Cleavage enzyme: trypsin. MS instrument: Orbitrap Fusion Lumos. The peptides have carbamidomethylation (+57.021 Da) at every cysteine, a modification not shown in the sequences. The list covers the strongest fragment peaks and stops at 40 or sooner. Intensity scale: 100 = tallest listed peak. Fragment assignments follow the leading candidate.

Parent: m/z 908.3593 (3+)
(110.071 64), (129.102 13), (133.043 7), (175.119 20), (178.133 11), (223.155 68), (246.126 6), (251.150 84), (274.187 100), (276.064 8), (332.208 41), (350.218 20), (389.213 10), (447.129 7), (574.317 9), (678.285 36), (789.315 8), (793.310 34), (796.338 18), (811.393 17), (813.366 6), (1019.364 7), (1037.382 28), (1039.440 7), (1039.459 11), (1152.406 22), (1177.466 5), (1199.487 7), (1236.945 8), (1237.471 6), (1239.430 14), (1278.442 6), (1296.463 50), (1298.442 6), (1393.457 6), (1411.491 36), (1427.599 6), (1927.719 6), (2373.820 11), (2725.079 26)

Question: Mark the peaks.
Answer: 175.119: y1+ +R | 274.187: y2+ +V | 389.213: y3+ +D | 678.285: y5+ +CE | 793.310: y6+ +D | 1037.382: y8+ +ED | 1152.406: y9+ +D | 1239.430: y10+ +S | 1296.463: y11+ +G | 1411.491: y12+ +D | 1927.719: y16+ | 2373.820: y20+ | 251.150: b2+ +HL | 350.218: b3+ +V | 796.338: b7+ | 1039.459: b9+ +KD | 1199.487: b10+ +C | 1427.599: b12+ +LD | 1019.364: y8-H2O+ | 1278.442: y11-H2O+ | 332.208: b3-H2O+ | 223.155: a2+ | 276.064: int DC | 447.129: int CNGD | 110.071: Imm-H | 133.043: Imm-C(cam)

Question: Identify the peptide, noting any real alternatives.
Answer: HLVCNGDKDCLDGSDEDDCEDVR
Certainty: 99%

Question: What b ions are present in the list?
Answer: b2, b3, b7, b9, b10 and b12.

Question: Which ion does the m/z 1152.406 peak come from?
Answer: The peak at m/z 1152.406 is the ion y9+, which here means the last 9 residues (DEDDCEDVR), charge 1+.

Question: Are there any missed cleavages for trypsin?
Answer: The enzyme failed to cut after K8, giving a count of 1.